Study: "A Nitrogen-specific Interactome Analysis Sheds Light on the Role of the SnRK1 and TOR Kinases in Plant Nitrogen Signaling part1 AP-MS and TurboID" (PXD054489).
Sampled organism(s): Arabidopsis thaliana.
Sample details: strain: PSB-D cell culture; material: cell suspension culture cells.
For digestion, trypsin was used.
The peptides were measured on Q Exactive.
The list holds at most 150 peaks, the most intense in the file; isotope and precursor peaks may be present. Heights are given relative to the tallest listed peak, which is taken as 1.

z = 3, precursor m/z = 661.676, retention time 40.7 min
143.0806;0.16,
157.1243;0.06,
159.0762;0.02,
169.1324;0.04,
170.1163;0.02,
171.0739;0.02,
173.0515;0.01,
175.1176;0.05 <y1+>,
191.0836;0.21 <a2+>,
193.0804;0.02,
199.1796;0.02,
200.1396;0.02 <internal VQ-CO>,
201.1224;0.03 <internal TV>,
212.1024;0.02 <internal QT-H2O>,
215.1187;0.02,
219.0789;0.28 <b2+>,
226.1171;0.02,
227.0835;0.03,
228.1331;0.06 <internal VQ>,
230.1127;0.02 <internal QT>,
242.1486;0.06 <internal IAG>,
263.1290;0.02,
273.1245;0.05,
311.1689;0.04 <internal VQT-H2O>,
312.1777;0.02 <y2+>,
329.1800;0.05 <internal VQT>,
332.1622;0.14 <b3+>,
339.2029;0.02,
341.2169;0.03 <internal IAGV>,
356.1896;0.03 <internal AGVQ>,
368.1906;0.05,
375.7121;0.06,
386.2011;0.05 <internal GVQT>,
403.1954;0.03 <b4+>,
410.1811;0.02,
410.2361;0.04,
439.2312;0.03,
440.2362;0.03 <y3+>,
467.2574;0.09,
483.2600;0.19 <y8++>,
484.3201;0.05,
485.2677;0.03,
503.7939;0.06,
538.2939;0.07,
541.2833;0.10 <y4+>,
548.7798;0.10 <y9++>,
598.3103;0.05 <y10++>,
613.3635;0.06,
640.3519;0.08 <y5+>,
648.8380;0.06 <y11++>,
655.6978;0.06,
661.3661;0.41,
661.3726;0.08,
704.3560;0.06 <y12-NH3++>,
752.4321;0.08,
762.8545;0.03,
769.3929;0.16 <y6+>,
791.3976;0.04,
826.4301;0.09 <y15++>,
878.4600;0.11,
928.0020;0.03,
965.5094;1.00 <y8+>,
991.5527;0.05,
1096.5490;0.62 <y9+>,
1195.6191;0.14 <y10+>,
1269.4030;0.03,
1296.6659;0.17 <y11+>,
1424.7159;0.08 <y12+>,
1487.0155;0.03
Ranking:
#1 SMIAGVQTVMPVEVTQHR - 99%
Observed mass: 1982.006 Da | Order taken from the database: S1-M2, G5-V6, P11-V12